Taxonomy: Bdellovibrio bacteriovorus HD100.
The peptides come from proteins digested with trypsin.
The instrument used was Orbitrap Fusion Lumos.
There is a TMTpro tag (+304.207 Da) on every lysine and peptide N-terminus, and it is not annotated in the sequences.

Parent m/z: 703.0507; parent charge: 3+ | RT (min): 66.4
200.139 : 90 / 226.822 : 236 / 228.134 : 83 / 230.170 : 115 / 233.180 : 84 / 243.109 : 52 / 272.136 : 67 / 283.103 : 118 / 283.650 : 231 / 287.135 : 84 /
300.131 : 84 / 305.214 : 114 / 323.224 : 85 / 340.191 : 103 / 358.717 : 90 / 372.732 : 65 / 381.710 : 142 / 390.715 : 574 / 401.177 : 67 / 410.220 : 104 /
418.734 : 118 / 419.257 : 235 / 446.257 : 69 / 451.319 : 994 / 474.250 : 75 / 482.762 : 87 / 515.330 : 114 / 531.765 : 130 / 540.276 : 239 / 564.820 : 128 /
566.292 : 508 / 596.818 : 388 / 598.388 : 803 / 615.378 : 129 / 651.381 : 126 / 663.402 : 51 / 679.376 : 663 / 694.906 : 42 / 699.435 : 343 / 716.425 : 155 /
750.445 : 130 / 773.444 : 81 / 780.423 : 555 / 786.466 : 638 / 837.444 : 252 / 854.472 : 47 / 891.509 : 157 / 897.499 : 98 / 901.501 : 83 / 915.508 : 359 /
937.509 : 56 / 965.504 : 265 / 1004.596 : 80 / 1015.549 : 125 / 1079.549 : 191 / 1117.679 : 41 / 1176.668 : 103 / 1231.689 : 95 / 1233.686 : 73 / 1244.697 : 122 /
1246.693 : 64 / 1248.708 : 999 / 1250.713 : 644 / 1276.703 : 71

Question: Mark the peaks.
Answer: y1 +K (451.319), y2 +F (598.388), y3 +T (699.435), y4 +S (786.466), y5 +E (915.508), b1 +N (419.257), b2 +M[Oxidation] (566.292), b3 +L (679.376), b4 +T (780.423), b5 +G (837.444), b6 +Q (965.504), b7 +N (1079.549), y5-H2O (897.499), b3-CH4SO (615.378), b4-CH4SO (716.425), b5-CH4SO (773.444), b6-CH4SO (901.501), b7-CH4SO (1015.549), a3 (651.381), a6 (937.509), int. NL-CO (200.139), int. NL (228.134), int. QN (243.109), int. TGQ (287.135), int. GQN (300.131), int. TGQN (401.177), whole tag (305.214)

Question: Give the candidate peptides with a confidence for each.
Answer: NM[Oxidation]LTGQNLESTFK
Assignment confidence: 99%
Other possibilities: none close

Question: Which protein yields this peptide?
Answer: Elongation factor P (efp, Q6MKB4), residues 43 to 55.